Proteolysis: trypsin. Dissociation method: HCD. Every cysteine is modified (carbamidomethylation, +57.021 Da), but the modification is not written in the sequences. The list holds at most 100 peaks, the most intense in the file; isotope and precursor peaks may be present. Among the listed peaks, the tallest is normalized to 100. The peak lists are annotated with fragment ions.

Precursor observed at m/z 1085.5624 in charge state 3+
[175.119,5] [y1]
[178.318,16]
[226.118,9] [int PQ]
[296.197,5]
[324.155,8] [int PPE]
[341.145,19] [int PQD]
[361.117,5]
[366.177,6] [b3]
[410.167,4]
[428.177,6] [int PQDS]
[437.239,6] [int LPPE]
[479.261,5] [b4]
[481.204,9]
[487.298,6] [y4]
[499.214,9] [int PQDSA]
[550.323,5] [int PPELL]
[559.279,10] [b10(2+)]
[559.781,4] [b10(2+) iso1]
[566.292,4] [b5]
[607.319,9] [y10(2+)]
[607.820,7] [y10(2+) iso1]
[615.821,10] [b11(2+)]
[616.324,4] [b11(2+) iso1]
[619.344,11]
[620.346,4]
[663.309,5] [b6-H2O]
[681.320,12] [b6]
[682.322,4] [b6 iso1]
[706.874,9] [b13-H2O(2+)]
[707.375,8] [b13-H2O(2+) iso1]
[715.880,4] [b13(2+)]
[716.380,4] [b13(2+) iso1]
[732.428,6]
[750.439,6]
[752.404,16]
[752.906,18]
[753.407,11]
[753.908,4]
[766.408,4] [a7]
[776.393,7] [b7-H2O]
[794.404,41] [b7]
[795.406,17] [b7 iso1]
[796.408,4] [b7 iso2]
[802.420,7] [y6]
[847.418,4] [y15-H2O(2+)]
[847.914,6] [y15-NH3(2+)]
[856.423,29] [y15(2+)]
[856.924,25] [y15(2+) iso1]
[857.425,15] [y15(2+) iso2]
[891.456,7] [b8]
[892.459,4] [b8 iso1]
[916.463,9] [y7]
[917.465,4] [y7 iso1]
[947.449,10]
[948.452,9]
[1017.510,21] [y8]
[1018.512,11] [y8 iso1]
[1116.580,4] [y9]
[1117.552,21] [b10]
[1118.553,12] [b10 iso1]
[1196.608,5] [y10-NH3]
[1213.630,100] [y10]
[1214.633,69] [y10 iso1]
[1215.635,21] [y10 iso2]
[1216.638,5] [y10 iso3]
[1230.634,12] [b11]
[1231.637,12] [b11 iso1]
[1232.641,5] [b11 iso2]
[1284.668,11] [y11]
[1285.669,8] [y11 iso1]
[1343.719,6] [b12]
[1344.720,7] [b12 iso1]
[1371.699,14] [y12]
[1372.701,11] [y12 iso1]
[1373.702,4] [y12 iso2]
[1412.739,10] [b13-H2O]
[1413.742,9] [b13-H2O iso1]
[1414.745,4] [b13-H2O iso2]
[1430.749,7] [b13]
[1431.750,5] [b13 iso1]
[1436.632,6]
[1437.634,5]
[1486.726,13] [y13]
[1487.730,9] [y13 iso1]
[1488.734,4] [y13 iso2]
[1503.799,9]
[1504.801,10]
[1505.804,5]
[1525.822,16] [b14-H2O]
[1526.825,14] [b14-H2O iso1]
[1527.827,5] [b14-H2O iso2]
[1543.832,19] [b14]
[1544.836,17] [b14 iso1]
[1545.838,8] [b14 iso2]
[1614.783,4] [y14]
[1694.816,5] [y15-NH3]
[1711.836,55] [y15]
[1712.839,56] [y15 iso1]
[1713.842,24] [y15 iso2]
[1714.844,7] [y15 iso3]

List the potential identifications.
{"EVHISDLPPELLSLPQDSAPVTNWEQALR": "confident"}

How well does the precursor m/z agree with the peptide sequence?
m/z calculated: 1085.5612. Resulting error: +1.1 ppm.